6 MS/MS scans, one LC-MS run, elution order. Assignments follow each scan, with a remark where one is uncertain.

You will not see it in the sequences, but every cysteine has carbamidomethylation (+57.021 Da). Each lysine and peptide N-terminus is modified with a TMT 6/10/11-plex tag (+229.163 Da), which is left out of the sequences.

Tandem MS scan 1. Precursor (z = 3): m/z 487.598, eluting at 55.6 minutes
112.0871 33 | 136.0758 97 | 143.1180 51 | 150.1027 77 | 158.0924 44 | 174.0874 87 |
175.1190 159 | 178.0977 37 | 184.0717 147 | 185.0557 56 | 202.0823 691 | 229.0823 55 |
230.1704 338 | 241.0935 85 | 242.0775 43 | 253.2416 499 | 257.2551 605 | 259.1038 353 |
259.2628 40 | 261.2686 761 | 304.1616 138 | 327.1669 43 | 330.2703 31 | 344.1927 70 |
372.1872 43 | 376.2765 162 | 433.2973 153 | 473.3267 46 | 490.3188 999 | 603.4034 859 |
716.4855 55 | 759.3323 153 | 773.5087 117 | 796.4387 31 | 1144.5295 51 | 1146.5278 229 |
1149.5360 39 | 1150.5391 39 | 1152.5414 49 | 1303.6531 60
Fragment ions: tag ion at 230.17, y1 at 175.12, y5 at 759.33, y2 at 304.16, imm. Y at 136.08, y1-NH3 at 158.09, imm. R-NH3 at 112.09
Ranked matches:
#1 KDYYEER (probable, 90%)
Mods: only the fixed ones
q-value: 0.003
Taxon: Mytilus galloprovincialis
Measured neutral mass: 1459.772 Da

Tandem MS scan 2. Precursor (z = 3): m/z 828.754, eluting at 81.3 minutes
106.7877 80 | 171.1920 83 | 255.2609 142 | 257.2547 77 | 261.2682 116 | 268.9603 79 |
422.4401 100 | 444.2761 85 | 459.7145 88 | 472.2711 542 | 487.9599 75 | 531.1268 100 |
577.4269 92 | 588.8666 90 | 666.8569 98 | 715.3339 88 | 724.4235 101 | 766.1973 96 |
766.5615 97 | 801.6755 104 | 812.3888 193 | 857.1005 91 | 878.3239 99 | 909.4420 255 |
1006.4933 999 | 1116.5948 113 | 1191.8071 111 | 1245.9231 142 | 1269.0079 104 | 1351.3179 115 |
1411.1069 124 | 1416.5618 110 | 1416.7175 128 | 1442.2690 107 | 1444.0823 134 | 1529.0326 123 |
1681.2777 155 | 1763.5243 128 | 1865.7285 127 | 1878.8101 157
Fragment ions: y9 at 1006.49, b2 at 472.27, y8 at 909.44, y7 at 812.39, b8 at 1116.59, y6 at 715.33, a2 at 444.28
Ranked matches:
#1 NQPPPPQQYAQPPPPQEADR (probable, 90%)
Mods: only the fixed ones
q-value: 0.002
Taxon: Mytilus galloprovincialis
Measured neutral mass: 2483.240 Da

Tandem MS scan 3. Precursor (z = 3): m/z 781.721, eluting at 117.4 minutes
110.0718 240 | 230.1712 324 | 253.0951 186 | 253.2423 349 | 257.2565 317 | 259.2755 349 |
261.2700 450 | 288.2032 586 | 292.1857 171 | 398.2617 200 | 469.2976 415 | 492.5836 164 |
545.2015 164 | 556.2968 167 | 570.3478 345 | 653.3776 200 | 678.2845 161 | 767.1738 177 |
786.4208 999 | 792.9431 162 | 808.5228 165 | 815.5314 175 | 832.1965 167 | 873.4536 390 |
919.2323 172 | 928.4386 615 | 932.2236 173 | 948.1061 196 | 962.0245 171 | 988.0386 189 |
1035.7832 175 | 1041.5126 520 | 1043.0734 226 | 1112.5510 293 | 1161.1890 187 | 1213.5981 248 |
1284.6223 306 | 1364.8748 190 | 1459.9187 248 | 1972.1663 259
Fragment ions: b6 at 786.42, y7 at 928.44, y2 at 288.20, y8 at 1041.51, b3 at 469.30, b7 at 873.45, b4 at 570.35, tag ion at 230.17, b11-H2O at 1284.62, y9 at 1112.55, y10 at 1213.60, imm. H at 110.07, b2 at 398.26, y5 at 653.38, int. HD at 253.10
Ranked matches:
#1 PAATTDSQETAIDCLHDLR (confident, 99%)
Mods: only the fixed ones
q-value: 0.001
Taxon: Mytilus galloprovincialis
Measured neutral mass: 2342.141 Da

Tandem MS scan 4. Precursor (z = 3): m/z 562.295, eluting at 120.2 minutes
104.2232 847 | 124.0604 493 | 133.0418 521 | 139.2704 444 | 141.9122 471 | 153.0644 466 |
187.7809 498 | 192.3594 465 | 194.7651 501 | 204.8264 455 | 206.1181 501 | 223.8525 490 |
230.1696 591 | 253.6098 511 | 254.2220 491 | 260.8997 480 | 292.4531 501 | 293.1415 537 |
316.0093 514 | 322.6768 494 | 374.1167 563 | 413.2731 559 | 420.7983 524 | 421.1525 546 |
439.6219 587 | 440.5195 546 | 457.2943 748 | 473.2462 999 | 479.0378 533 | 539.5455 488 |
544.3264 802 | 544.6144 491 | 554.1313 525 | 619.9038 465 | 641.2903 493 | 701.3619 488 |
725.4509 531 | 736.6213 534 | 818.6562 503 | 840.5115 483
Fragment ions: y4 at 473.25, b3 at 544.33, b2 at 457.29, tag ion at 230.17, y6 at 701.36
Ranked matches:
#1 NLSPDDIDIPSNR (probable, 90%)
Mods: only the fixed ones
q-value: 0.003
Taxon: Mytilus galloprovincialis
Measured neutral mass: 1683.863 Da

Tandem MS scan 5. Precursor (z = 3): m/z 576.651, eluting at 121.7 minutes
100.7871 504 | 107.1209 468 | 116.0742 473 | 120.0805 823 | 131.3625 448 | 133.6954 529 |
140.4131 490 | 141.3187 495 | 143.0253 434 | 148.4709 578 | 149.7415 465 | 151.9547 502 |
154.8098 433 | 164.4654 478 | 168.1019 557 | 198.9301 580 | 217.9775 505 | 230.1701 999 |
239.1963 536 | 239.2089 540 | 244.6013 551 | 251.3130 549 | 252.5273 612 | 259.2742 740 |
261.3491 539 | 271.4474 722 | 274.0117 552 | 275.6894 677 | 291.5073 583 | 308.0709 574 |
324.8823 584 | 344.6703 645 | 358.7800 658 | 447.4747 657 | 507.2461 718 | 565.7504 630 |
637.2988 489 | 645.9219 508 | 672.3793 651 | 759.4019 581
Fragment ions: tag ion at 230.17, b4 at 672.38, b5 at 759.40
Ranked matches:
#1 IVDDSPPTEGVTLR (possible, 60%)
Measured neutral mass: 1726.931 Da

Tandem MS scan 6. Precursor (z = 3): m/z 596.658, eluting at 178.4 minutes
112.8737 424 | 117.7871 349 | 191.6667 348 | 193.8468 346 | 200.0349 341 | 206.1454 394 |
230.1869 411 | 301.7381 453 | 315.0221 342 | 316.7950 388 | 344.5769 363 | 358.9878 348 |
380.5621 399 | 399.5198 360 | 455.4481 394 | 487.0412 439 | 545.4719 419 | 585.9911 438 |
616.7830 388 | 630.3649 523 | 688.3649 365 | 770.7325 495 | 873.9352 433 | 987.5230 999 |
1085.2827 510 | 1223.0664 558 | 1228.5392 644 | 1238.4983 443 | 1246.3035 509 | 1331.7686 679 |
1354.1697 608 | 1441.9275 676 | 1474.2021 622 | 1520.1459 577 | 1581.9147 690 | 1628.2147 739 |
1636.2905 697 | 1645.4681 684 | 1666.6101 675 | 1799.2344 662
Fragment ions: b7 at 987.52, b4 at 630.36, y6 at 688.36
Ranked matches:
#1 LTGELEDLGIDVER (possible, 60%)
Measured neutral mass: 1786.952 Da

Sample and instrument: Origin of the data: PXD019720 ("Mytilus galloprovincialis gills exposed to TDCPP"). Source organism: Mytilus galloprovincialis. Sample details: run type: fraction series; material: gills; mixed conditions: control, solvent control (acetone) and TDCPP 10 µg/L at 7 and 28 days; extract: high pH reversed-phase peptide fraction; fraction: fraction 2. Digestion of the proteins employed trypsin. Source instrument: LTQ Orbitrap Elite.